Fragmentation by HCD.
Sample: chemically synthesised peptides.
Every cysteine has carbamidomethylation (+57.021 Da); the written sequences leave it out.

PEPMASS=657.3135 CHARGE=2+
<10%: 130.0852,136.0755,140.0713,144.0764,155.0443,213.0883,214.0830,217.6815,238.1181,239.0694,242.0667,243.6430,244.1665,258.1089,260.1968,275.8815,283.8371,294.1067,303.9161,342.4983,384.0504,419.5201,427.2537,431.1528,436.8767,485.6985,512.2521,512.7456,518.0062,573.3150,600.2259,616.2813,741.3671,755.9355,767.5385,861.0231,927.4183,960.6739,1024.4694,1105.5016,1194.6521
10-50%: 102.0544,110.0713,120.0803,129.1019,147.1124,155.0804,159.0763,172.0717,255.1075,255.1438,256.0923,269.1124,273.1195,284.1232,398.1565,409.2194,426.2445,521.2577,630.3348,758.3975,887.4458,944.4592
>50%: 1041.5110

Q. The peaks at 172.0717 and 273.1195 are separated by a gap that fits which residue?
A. Gap 101.0478: threonine (T), residue mass 101.0477.

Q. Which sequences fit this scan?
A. NGTPGEQGFPGPR (99%)

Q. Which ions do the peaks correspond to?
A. imm(E) 102.0544, imm(F) 120.0803, a2 144.0764, b2-NH3 155.0443, int PG 155.0804, int GT 159.0763, b2 172.0717, b3-H2O 255.1075, y2-NH3 255.1438, b3-NH3 256.0923, int EQ 258.1089, b3 273.1195, int PGE 284.1232, y4-NH3 409.2194, y4 426.2445, y10-H2O^2 512.2521, y10-NH3^2 512.7456, y10^2 521.2577, y5 573.3150, y6 630.3348, y7-NH3 741.3671, y7 758.3975, y8 887.4458, y9 944.4592, y10 1041.5110